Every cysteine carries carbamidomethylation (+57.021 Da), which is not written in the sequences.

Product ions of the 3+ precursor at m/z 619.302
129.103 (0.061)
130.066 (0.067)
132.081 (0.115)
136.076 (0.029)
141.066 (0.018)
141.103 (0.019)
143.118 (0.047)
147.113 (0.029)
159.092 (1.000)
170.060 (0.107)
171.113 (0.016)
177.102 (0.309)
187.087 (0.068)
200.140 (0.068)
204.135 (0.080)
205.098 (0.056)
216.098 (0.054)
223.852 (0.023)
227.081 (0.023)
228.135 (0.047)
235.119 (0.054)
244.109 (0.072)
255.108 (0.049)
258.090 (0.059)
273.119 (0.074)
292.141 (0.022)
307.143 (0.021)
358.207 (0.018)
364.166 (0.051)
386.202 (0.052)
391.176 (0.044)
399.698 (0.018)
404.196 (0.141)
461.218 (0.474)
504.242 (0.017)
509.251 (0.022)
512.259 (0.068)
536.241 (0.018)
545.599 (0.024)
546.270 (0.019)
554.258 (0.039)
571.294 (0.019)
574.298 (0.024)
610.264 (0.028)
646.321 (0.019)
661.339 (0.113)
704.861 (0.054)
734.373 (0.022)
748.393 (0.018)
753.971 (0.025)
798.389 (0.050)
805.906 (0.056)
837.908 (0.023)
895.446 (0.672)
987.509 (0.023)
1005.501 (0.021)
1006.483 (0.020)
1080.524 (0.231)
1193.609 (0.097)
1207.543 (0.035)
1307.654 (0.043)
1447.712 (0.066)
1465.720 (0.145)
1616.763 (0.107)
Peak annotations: none
Putative IDs: not identified
Measured neutral mass: 1854.884 Da

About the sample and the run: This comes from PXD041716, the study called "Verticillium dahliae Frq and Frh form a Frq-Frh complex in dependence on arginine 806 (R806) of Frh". Species: Verticillium dahliae JR2. Experimental condition: strain: JR2; material: mycelium; medium: simulated xylem medium; time: 2 days; extract: GFP pull-down eluate. For digestion, trypsin was used. The instrument used was Q Exactive HF. The software merged each recognised isotope cluster into one peak at charge 1.